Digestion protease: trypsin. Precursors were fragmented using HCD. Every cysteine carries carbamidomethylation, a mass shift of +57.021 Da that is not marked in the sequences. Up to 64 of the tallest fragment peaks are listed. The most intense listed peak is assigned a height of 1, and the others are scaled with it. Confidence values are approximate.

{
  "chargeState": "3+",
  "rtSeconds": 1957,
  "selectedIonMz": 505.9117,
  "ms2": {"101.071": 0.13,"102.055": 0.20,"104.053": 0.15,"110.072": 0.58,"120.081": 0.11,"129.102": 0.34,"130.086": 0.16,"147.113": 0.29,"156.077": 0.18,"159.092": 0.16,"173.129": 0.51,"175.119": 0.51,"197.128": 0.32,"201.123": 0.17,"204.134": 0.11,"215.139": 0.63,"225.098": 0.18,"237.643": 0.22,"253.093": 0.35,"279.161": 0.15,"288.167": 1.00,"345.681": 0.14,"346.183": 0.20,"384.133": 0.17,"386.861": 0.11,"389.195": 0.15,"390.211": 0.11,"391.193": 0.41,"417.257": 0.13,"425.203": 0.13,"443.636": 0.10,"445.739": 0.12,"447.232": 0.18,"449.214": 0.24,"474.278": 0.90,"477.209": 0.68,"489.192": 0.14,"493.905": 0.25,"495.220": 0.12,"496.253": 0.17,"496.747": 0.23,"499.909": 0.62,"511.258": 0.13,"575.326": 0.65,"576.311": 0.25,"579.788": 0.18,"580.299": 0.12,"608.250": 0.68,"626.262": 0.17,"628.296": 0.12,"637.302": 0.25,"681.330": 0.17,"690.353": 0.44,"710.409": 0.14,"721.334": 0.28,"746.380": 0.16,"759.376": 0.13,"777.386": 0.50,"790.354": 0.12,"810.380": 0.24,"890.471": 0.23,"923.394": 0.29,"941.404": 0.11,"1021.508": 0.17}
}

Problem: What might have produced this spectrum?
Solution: ELN[+0.9840]HMLSDTGNRK - high

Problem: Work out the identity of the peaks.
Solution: 102.055 = a1; 104.053 = M immonium; 110.072 = H immonium; 129.102 = y1-H2O; 130.086 = y1-NH3; 147.113 = y1; 173.129 = int LS-CO; 201.123 = int LS; 215.139 = a2; 225.098 = int N[+0.9840]H-CO; 237.643 = y4++; 253.093 = int N[+0.9840]H; 279.161 = y5-H2O++; 288.167 = y5++; 345.681 = y6++; 384.133 = int N[+0.9840]HM; 386.861 = y10+++; 389.195 = y7++; 417.257 = y3; 425.203 = y11+++; 445.739 = y8++; 474.278 = y4; 477.209 = b4-H2O; 495.220 = b4; 499.909 = p-H2O+++; 511.258 = y9++; 575.326 = y5; 579.788 = y10++; 608.250 = b5-H2O; 626.262 = b5; 628.296 = y11-H2O++; 637.302 = y11++; 690.353 = y6; 721.334 = b6-H2O; 759.376 = y7-H2O; 777.386 = y7; 890.471 = y8; 923.394 = b8-H2O; 941.404 = b8; 1021.508 = y9